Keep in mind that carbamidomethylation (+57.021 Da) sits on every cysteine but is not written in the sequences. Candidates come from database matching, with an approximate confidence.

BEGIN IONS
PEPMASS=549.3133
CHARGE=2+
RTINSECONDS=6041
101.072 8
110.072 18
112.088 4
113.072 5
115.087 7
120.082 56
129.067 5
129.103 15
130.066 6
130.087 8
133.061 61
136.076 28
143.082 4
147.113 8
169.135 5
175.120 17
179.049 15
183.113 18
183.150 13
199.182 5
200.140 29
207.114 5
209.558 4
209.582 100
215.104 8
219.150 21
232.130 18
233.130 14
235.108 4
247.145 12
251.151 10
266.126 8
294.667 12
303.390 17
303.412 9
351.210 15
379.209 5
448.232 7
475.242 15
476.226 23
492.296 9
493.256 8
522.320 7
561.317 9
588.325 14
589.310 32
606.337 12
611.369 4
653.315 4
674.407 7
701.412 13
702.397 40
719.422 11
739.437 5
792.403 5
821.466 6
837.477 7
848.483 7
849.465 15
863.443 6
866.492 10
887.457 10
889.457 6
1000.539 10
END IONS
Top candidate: QVAGHLIFVN
ID confidence: near certain, 99%
Mods: none
Chemical formula: C51H80N14O13
Monoisotopic mass: 1096.6029 Da
Mass error: +8.3 ppm
Neutral mass: 1096.612 Da
What each peak is:
y1: 133.06
immonium F: 120.08
b7-NH3: 702.40
b6-NH3: 589.31
a2: 200.14
b5-NH3: 476.23
int FV-CO: 219.15
y2: 232.13
immonium H: 110.07
b8-NH3: 849.47
b7-H2O(2+): 351.21
b5-H2O: 475.24
b6-H2O: 588.33
b7-H2O: 701.41
b6: 606.34
b6-H2O(2+): 294.67
int FV: 247.15
b7: 719.42
b8: 866.49
int HL: 251.15
y2-NH3: 215.10
b5: 493.26
a1: 101.07
int AGH: 266.13
b8-H2O: 848.48
int AGHL: 379.21
int AG: 129.07

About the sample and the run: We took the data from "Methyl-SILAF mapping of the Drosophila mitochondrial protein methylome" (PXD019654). Sample from Drosophila melanogaster. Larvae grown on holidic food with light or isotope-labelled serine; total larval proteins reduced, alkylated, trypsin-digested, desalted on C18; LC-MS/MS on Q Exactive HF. The enzyme used for digestion was trypsin. Fragmentation mode: HCD.